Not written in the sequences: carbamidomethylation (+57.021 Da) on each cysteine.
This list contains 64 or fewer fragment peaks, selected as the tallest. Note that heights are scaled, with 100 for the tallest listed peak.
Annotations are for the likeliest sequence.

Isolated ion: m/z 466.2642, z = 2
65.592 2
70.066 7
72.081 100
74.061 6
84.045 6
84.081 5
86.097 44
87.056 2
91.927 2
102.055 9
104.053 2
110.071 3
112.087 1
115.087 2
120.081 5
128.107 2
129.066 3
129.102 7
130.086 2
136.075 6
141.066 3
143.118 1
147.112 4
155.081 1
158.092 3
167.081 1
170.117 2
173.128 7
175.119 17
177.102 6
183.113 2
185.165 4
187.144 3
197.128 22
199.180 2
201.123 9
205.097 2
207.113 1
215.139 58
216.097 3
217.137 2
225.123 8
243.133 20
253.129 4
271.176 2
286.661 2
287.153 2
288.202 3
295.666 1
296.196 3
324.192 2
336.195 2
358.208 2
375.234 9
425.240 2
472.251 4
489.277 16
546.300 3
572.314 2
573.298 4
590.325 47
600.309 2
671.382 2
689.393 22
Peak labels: imm(V) = 72.081; imm(T) = 74.061; imm(E-H2O) = 84.045; imm(L/I) = 86.097; imm(N) = 87.056; a1 = 102.055; imm(R-NH3) = 112.087; y1-NH3 = 158.092; int(VT-CO) = 173.128; y1 = 175.119; int(VT-H2O) = 183.113; int(VT) = 201.123; a2 = 215.139; int(TN) = 216.097; b2-H2O = 225.123; b2 = 243.133; y2-NH3 = 271.176; y5-H2O 2+ = 286.661; y5-NH3 2+ = 287.153; y2 = 288.202; y5 2+ = 295.666; b3-H2O = 324.192; y6-H2O 2+ = 336.195; y3-NH3 = 358.208; y3 = 375.234; b4-H2O = 425.240; y4-NH3 = 472.251; y4 = 489.277; y5-H2O = 572.314; y5-NH3 = 573.298; y5 = 590.325; y6-H2O = 671.382; y6 = 689.393
First choice: ELVTNSLR
Conf.: confident, 99%
Mods: none | Formula: C39H70N12O14 | Calculated monoisotopic mass: 930.5134 Da | Intensity explained: 79% | Bond coverage: 6 of 7 | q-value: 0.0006 | Source protein: cysteine-S-conjugate beta-lyase (Cthe_2800, A3DJ70) | Neutral mass: 930.514 Da | Order not shown by the fragments: E1-L2

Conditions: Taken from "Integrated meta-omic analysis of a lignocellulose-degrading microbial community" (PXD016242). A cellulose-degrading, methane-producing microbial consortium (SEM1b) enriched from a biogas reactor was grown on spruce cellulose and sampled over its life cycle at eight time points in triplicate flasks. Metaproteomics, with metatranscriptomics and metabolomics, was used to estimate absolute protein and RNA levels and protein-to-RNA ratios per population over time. The sample: organism: SEM1b microbial consortium (Ruminiclostridium thermocellum, Coprothermobacter proteolyticus, Methanothermobacter thermautotrophicus and others); material: cells from culture; medium: spruce cellulose medium; time: 13 h. The sample was digested using trypsin. How were the spectra acquired? On Q Exactive, using HCD.